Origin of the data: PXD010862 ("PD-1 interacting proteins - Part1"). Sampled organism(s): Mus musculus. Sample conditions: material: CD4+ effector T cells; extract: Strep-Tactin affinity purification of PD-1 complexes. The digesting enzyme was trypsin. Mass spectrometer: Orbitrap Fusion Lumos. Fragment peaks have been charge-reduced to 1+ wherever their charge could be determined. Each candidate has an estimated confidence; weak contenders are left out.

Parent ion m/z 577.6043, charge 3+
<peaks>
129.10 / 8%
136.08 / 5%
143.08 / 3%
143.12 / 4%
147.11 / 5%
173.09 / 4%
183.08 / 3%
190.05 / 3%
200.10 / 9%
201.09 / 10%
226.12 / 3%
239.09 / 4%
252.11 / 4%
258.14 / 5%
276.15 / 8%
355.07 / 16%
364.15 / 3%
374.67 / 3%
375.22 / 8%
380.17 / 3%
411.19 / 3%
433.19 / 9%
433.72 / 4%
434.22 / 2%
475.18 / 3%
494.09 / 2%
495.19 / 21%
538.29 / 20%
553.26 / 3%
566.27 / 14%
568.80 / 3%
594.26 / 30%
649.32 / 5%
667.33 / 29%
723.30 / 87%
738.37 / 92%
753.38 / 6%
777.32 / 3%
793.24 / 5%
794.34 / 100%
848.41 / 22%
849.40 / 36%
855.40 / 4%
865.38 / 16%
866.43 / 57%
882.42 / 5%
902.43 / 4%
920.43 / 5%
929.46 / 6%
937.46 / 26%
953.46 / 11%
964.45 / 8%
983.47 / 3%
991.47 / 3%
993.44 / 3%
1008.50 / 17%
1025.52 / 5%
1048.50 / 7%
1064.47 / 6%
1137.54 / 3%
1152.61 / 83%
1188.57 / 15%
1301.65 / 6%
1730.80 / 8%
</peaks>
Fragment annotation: 147.11 (y1 +K) | 276.15 (y2 +E) | 375.22 (y3 +V) | 538.29 (y4 +Y) | 667.33 (y5 +E) | 738.37 (y6 +A) | 866.43 (y7 +Q) | 433.72 (y7^2+) | 937.46 (y8 +A) | 1008.50 (y9 +A) | 1137.54 (y10 +E) | 252.11 (b2 +GH[Carbamidomethyl]) | 380.17 (b3 +Q) | 495.19 (b4 +D) | 594.26 (b5 +V) | 723.30 (b6 +E) | 794.34 (b7 +A) | 865.38 (b8 +A) | 433.19 (b8^2+) | 993.44 (b9 +Q) | 1064.47 (b10 +A) | 129.10 (y1-18) | 258.14 (y2-18) | 649.32 (y5-18) | 848.41 (y7-18) | 849.40 (y7-17) | 920.43 (y8-17) | 991.47 (y9-17) | 239.09 (b4-18^2+) | 566.27 (a5) | 1730.80 (parent) | 143.08 (AA internal) | 173.09 (EA-28 internal) | 183.08 (EA-18 internal) | 200.10 (AQ internal) | 201.09 (EA internal) | 364.15 (AEY internal) | 136.08 (imm(Y))
Ranking:
  GH[Carbamidomethyl]QDVEAAQAEYVEK [0.50]
  [Carbamidomethyl]-GHQDVEAAQAEYVEK [0.20]
The fragments leave the site open.
Observed mass: 1729.791 Da